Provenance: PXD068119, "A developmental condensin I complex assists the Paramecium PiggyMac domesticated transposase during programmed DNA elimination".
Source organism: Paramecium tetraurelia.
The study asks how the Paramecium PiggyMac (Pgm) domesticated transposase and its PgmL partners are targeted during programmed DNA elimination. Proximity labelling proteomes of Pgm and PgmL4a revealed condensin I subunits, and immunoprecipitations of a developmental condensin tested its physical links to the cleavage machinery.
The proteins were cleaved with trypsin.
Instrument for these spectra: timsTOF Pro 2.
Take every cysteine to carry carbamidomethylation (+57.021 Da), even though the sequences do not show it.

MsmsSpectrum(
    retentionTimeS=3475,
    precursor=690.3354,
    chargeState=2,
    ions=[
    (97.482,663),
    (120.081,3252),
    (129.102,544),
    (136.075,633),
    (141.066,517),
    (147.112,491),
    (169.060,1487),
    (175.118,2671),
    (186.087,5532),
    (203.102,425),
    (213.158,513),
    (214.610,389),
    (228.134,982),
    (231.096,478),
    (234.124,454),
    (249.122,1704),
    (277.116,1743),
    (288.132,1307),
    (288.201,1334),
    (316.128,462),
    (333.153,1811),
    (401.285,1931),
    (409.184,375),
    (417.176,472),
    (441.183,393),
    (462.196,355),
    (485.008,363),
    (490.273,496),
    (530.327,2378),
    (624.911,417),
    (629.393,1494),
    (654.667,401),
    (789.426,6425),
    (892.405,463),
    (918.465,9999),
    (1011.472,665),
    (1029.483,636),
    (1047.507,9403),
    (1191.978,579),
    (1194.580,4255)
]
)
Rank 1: ANFEECVELIR
Certainty: 99%
Monoisotopic mass: 1378.6551 Da
Intensity explained: 82%
Bond coverage: 9 of 10
Observed mass: 1378.656 Da
Order taken from the database: A1-N2
Labelled peaks: 175.12 is y1; 288.20 is y2; 401.29 is y3; 530.33 is y4; 629.39 is y5; 789.43 is y6; 918.47 is y7; 1047.51 is y8; 1194.58 is y9; 186.09 is b2; 333.15 is b3; 462.20 is b4; 169.06 is b2-NH3; 316.13 is b3-NH3; 249.12 is int FE-CO; 277.12 is int FE; 120.08 is immonium F